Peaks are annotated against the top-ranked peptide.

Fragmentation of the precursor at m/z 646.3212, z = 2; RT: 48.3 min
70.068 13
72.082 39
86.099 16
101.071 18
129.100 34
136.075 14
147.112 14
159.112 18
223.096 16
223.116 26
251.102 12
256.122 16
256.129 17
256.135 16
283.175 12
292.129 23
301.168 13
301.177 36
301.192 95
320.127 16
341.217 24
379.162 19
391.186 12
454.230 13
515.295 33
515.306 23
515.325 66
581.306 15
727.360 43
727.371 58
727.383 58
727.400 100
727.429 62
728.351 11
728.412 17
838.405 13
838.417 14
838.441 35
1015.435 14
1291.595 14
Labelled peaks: y1 (147.11), y5 (515.33), y7 (727.40), y1-H2O (129.10), y8-NH3 (838.44), b3-H2O (256.13), a2 (159.11), SYQ internal (379.16), immonium P (70.07), immonium V (72.08), immonium Q (101.07), immonium Y (136.08), y7 isotope (728.41)
Candidates, best first:
1) VSSYQPDPTAVK	highly likely
Molecular formula: C57H90N14O20
Calculated monoisotopic mass: 1290.6456 Da
Precursor neutral mass: 1290.628 Da

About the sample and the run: Recorded for this sample: organism: Lactobacillus reuteri; strain: ATCC 23272; material: cell pellet; time: 60 h growth; medium: MRS broth, anaerobic. For digestion, trypsin was used. The spectra were recorded on TripleTOF 5600.